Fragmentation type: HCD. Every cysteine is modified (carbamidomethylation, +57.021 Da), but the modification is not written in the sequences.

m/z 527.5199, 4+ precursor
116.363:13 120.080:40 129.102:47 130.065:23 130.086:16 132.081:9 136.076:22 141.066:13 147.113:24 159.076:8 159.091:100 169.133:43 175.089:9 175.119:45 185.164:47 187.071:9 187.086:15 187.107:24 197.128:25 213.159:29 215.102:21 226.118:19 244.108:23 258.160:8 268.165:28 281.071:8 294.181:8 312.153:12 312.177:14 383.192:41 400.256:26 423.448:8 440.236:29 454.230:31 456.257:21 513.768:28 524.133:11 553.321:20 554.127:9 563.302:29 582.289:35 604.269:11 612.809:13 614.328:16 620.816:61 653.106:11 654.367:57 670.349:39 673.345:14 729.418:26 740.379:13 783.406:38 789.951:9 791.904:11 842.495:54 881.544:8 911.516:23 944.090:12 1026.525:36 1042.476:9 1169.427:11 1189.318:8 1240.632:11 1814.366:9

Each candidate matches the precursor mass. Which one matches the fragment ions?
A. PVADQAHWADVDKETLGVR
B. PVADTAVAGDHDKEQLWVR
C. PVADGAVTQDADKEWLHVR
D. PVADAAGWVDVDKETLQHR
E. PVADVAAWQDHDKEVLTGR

Answer: D, PVADAAGWVDVDKETLQHR.

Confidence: very strong
Identified fragments:
| m/z | ion |
|---|---|
| 159.076 | internal-AD-CO |
| 159.091 | immonium W |
| 169.133 | a2 |
| 175.119 | y1 |
| 187.071 | internal-AD |
| 187.107 | internal-VD-CO |
| 197.128 | b2 |
| 215.102 | internal-VD |
| 244.108 | internal-GW |
| 268.165 | b3 |
| 312.177 | y2 |
| 383.192 | b4 |
| 440.236 | y3 |
| 454.230 | b5 |
| 456.257 | y7^2+ |
| 513.768 | y8^2+ |
| 553.321 | y4 |
| 563.302 | y9^2+ |
| 582.289 | b7 |
| 620.816 | y10^2+ |
| 654.367 | y5 |
| 670.349 | y11^2+ |
| 783.406 | y6 |
| 791.904 | y13^2+ |
| 911.516 | y7 |
| 1026.525 | y8 |
| 1240.632 | y10 |